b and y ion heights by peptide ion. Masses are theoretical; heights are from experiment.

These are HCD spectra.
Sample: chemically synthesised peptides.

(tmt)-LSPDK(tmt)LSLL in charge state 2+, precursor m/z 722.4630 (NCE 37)
[245.186,3] y(2),
[343.254,100] b(1),
[430.286,79] b(2),
[500.316,39] b(5)++,
[507.823,2] y(7)++,
[551.339,1] y(8)++,
[556.858,47] b(6)++,
[600.374,99] b(7)++,
[642.366,73] b(4),
[656.916,48] b(8)++,
[802.560,48] y(5),
[917.587,3] y(6),
[999.624,2] b(5),
[1014.640,37] y(7),
[1101.672,39] y(8),
[1112.708,1] b(6)

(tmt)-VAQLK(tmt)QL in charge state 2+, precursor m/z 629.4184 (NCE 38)
[260.160,3] y(2),
[329.239,100] b(1),
[400.276,49] b(2),
[499.842,58] b(5)++,
[528.334,69] b(3),
[563.871,51] b(6)++,
[617.418,55] y(3),
[641.418,40] b(4),
[730.502,44] y(4),
[858.561,28] y(5),
[929.598,75] y(6)

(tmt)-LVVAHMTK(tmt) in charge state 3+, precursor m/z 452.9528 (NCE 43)
[343.254,62] b(1),
[373.215,2] y(4)++,
[375.247,3] b(5)++,
[376.276,32] y(1),
[442.323,100] b(2),
[477.323,58] y(2),
[541.391,89] b(3),
[608.364,40] y(3),
[612.428,63] b(4),
[745.423,3] y(4),
[816.460,1] y(5)

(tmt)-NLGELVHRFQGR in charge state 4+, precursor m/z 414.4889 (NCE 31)
[175.119,6] y(1),
[232.140,2] y(2),
[267.481,12] y(6)+++,
[300.503,7] y(7)+++,
[332.188,11] y(5)++,
[338.198,5] y(8)+++,
[344.213,81] b(1),
[360.199,3] y(3),
[400.220,1] y(10)+++,
[400.717,100] y(6)++,
[450.252,98] y(7)++,
[457.297,32] b(2),
[506.794,76] y(8)++,
[514.319,46] b(3),
[571.315,34] y(9)++,
[599.826,28] y(10)++,
[643.361,61] b(4),
[756.445,14] b(5),
[855.514,2] b(6)

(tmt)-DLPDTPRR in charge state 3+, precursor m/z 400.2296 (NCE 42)
[175.119,50] y(1),
[214.640,15] y(3)++,
[265.164,31] y(4)++,
[322.677,1] y(5)++,
[331.220,1] y(2),
[345.197,100] b(1),
[371.204,13] y(6)++,
[427.746,5] y(7)++,
[428.273,3] y(3),
[458.281,39] b(2),
[529.320,2] y(4),
[555.334,2] b(3),
[644.347,1] y(5),
[670.361,10] b(4),
[741.400,1] y(6)

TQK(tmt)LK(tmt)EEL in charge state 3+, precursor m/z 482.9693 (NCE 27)
[132.102,14] y(1),
[230.114,30] b(2),
[261.145,3] y(2),
[294.189,52] b(3)++,
[350.731,5] b(4)++,
[390.187,5] y(3),
[430.768,2] y(5)++,
[529.360,100] b(5)++,
[587.371,12] b(3),
[593.882,54] b(6)++,
[609.397,84] y(6)++,
[658.403,13] b(7)++,
[673.426,5] y(7)++,
[747.445,21] y(4),
[860.529,14] y(5)

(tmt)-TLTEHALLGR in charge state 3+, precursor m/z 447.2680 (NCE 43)
[175.119,44] y(1),
[232.140,21] y(2),
[331.218,79] b(1),
[333.706,6] y(6)++,
[345.224,35] y(3),
[406.229,24] b(5)++,
[444.302,76] b(2),
[458.309,62] y(4),
[529.346,100] y(5),
[545.350,71] b(3),
[666.405,15] y(6),
[674.392,82] b(4)

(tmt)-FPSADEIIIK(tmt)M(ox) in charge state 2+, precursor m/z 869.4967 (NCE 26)
[377.239,100] b(1),
[523.311,16] y(2),
[561.323,4] b(3),
[632.361,6] b(4),
[636.395,14] y(3),
[681.381,17] y(10)++,
[747.387,37] b(5),
[749.479,9] y(4),
[786.974,70] b(10)++,
[876.430,14] b(6),
[989.514,10] b(7),
[991.606,24] y(6),
[1102.598,15] b(8),
[1106.633,4] y(7),
[1177.670,3] y(8),
[1215.682,16] b(9),
[1361.755,77] y(10)

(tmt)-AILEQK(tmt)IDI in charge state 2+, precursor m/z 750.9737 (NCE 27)
[301.207,12] b(1),
[414.291,14] b(2),
[527.375,7] b(3),
[571.371,15] b(6)++,
[627.913,27] b(7)++,
[656.418,9] b(4),
[685.426,100] b(8)++,
[717.471,4] y(4),
[784.477,3] b(5),
[845.529,6] y(5),
[974.572,5] y(6),
[1087.656,7] y(7),
[1200.740,6] y(8)

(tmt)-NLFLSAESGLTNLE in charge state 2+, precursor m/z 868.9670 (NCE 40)
[148.060,7] y(1),
[261.145,13] y(2),
[344.213,34] b(1),
[457.297,59] b(2),
[604.366,100] b(3),
[717.450,72] b(4),
[804.482,62] b(5),
[875.519,32] b(6),
[1004.561,32] b(7),
[1091.593,13] b(8),
[1148.615,24] b(9),
[1261.699,3] b(10)